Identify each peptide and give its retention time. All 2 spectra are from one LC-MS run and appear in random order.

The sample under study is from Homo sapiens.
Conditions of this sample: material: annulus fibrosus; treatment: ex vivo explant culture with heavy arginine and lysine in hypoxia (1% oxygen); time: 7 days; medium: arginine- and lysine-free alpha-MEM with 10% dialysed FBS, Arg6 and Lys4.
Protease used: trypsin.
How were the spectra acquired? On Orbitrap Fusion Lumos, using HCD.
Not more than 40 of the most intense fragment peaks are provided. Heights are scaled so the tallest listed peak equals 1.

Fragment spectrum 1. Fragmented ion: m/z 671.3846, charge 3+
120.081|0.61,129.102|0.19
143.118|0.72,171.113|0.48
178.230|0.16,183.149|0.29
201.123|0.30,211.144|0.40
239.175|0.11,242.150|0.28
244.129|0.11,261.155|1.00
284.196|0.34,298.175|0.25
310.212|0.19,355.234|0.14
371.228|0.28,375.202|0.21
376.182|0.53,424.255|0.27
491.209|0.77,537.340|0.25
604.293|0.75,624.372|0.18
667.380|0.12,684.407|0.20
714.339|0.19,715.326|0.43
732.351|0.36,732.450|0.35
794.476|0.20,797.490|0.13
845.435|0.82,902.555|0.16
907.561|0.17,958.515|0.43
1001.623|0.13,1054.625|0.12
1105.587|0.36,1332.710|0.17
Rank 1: GLLSPLVNLFILQLN[Deamidated]N[Deamidated]NK (98%)
Labelled peaks:
120.081|0.61 Imm-F,129.102|0.19 y1-H2O
143.118|0.72 a2,171.113|0.48 b2
178.230|0.16 ?,183.149|0.29 internal PL-CO
201.123|0.30 internal LS,211.144|0.40 internal PL
239.175|0.11 ?,242.150|0.28 internal LQ
244.129|0.11 y2-NH3,261.155|1.00 y2
284.196|0.34 b3,298.175|0.25 internal LSP
310.212|0.19 internal PLV,355.234|0.14 internal ILQ
371.228|0.28 b4,375.202|0.21 internal NLF
376.182|0.53 y3,424.255|0.27 internal PLVN
491.209|0.77 y4,537.340|0.25 internal PLVNL
604.293|0.75 y5,624.372|0.18 ?
667.380|0.12 ?,684.407|0.20 internal PLVNLF
714.339|0.19 ?,715.326|0.43 y6-NH3
732.351|0.36 y6,732.450|0.35 ?
794.476|0.20 b8,797.490|0.13 ?
845.435|0.82 y7,902.555|0.16 ?
907.561|0.17 b9,958.515|0.43 y8
1001.623|0.13 ?,1054.625|0.12 b10
1105.587|0.36 y9,1332.710|0.17 y11
Eluted at 151.0 min

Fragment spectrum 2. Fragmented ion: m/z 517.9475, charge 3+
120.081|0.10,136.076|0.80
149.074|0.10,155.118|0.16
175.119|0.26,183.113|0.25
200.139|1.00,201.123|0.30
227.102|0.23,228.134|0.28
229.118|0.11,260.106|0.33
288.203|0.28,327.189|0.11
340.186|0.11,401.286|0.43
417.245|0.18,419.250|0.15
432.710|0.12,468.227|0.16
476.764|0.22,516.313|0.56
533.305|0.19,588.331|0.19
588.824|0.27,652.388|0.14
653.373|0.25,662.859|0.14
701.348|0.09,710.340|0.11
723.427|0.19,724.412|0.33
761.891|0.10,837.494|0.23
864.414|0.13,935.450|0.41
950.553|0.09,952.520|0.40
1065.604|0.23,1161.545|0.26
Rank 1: NLMQLN[Deamidated]LAHN[Deamidated]ILR (99%)
Labelled peaks:
120.081|0.10 ?,136.076|0.80 ?
149.074|0.10 ?,155.118|0.16 ?
175.119|0.26 y1,183.113|0.25 ?
200.139|1.00 a2,201.123|0.30 internal LN[Deamidated]-CO
227.102|0.23 ?,228.134|0.28 b2
229.118|0.11 internal LN[Deamidated],260.106|0.33 internal MQ
288.203|0.28 y2,327.189|0.11 y5 2+
340.186|0.11 ?,401.286|0.43 y3
417.245|0.18 ?,419.250|0.15 y7 2+
432.710|0.12 ?,468.227|0.16 ?
476.764|0.22 y8 2+,516.313|0.56 y4
533.305|0.19 y9 2+,588.331|0.19 ?
588.824|0.27 y10-NH3 2+,652.388|0.14 ?
653.373|0.25 y5,662.859|0.14 y11 2+
701.348|0.09 ?,710.340|0.11 ?
723.427|0.19 ?,724.412|0.33 y6
761.891|0.10 ?,837.494|0.23 y7
864.414|0.13 ?,935.450|0.41 ?
950.553|0.09 ?,952.520|0.40 y8
1065.604|0.23 y9,1161.545|0.26 ?
Eluted at 106.3 min